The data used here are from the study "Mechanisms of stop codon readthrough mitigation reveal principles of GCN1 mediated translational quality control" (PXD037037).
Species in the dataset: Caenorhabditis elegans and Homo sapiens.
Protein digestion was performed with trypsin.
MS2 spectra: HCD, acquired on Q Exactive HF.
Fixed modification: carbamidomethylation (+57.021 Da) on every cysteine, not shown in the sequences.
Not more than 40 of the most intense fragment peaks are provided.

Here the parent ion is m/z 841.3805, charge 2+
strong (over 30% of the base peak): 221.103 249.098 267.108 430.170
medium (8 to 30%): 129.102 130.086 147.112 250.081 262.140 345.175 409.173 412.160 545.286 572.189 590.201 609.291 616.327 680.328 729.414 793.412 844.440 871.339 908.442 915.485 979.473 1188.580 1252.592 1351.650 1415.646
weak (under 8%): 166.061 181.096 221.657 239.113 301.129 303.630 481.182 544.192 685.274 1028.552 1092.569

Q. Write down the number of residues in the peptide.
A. Length: 14 residues.

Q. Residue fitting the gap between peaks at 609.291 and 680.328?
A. Gap 71.037: alanine (A), residue mass 71.037.

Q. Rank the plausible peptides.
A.
1) EHYCLADLASLM[+15.9949]DK	0.99

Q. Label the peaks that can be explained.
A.
  267.108 b2
  249.098 b2-H2O
  430.170 b3
  412.160 b3-H2O
  1415.646 y12
  1351.650 y12-CH4SO
  409.173 y3
  572.189 b4-H2O
  609.291 y5
  680.328 y6
  844.440 y8-CH4SO
  147.112 y1
  345.175 y3-CH4SO
  262.140 y2
  729.414 y7-CH4SO
  130.086 y1-NH3
  793.412 y7
  1252.592 y11
  979.473 y9
  908.442 y8
  129.102 y1-H2O
  616.327 y6-CH4SO
  871.339 b7-H2O
  590.201 b4
  239.113 a2
  301.129 int HY
  1092.569 y10
  685.274 b5-H2O